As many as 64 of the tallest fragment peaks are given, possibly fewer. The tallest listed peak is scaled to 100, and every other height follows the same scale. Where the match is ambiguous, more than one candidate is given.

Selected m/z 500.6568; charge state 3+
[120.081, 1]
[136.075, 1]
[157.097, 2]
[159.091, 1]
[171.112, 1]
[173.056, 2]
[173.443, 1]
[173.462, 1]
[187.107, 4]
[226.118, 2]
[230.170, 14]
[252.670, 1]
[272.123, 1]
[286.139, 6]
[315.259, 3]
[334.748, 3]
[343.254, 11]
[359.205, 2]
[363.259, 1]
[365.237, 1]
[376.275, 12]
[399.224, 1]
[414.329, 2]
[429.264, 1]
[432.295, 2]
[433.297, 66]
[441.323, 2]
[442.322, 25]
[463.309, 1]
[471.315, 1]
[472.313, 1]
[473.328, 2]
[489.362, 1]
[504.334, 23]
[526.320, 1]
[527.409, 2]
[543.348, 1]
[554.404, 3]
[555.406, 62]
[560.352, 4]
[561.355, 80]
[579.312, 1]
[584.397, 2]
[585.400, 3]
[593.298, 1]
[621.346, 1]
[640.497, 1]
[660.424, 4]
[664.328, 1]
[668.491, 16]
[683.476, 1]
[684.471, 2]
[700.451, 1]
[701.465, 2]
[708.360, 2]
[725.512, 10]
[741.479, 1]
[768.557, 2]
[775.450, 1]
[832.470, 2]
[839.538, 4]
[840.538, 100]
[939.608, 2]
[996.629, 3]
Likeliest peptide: [+229.1629]-LVLLGDVGAGK[+229.1629]
Probability correct: 99%
Modifications: a TMT 6/10/11-plex tag on the N-terminus and a TMT 6/10/11-plex tag on K11 | Molecular formula: C63[13C]8H124N14[15N]2O18 | Error: -0.2 ppm | Backbone bonds with an ion: 10 of 10 | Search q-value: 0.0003 | Measured neutral mass: 1498.949 Da | Stretches of unproven order: none
Annotated peaks:
157.097	int(VG)
171.112	int(LG)
173.056	int(GD)
230.170	whole tag
252.670	y3++
272.123	int(GDV)
286.139	int(LGD)
315.259	a1+
343.254	b1+
376.275	y1+
399.224	int(LLGD)
414.329	a2+
433.297	y2+
442.322	b2+
504.334	y3+
527.409	a3+
543.348	y4-H2O+
555.406	b3+
561.355	y4+
640.497	a4+
660.424	y5+
668.491	b4+
725.512	b5+
775.450	y6+
832.470	y7+
840.538	b6+
939.608	b7+
996.629	b8+

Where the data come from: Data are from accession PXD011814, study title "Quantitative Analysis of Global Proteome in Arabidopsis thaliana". Sampled organism(s): Arabidopsis thaliana. For digestion, trypsin was used. The mass spectrometer used was Q Exactive, with HCD as the fragmentation method.